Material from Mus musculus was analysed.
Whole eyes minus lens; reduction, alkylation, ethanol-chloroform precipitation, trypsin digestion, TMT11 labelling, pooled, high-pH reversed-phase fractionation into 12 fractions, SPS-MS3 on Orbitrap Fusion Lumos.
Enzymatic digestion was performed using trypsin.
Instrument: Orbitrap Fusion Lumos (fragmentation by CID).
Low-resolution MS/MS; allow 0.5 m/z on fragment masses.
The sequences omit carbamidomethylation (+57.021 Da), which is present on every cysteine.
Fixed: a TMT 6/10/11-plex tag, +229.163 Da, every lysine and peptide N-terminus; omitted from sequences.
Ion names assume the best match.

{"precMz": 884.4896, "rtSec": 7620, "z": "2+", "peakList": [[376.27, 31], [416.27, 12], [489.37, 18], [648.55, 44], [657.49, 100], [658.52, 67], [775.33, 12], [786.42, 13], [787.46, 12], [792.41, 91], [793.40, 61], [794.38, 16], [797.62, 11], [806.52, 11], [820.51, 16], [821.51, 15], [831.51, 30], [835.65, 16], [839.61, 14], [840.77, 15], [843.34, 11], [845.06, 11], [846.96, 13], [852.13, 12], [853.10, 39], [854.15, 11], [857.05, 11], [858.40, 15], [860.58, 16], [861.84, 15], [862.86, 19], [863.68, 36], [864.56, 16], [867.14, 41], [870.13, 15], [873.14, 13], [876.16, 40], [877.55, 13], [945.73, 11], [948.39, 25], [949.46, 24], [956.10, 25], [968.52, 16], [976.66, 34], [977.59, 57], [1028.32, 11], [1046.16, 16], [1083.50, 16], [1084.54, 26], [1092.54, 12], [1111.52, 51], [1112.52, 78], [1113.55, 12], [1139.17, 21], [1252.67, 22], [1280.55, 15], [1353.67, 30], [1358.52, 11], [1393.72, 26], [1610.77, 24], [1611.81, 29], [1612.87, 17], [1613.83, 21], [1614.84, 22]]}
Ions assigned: y1 376.27, b2 416.27, y2 or a3 489.37, y4 657.49, b5 792.41, y5 820.51, y6 877.55, b7 948.39, y7 976.66, a8 1083.50, b8 1111.52
Top candidate: SVTCDVGYPALK (prob. 0.99)
Elemental formula: C73[13C]8H132N16[15N]2O23S
Share of listed intensity explained: 25%
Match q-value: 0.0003
Source protein: Integrin alpha-2 (Itga2, Q62469)
Location: 870-881
Protein's organism: Mus musculus
Neutral mass: 1766.965 Da